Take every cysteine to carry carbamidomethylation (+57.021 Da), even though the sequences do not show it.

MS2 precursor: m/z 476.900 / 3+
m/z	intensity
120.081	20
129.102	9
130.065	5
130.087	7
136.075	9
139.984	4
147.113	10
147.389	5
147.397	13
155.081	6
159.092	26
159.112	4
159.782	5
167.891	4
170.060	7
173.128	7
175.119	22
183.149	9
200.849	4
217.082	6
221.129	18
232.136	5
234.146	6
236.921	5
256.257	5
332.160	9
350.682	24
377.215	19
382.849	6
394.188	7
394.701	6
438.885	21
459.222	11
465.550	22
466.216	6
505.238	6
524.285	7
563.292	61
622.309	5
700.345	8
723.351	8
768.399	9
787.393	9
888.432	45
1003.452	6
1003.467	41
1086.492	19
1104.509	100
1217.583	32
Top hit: NPLTDTSHWTTR
Reliability: 99%
Next best: n/a
Elemental formula: C61H93N19O21; Explained intensity: 57%; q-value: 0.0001; Stretches of unproven order: none
Fragment ions: y1 175.12; y3 377.22; y4 563.29; y5 700.35; y5^2+ 350.68; y6 787.39; y6^2+ 394.19; y7 888.43; y8 1003.45; y9 1104.51; y10 1217.58; y11^3+ 438.89; y9-H2O 1086.49; TD internal 217.08; imm. W 159.09

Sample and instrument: The study covers Spodoptera frugiperda and Trichoplusia ni. The enzyme used for digestion was trypsin. Charge deconvolution was applied to those fragments whose charge was readable.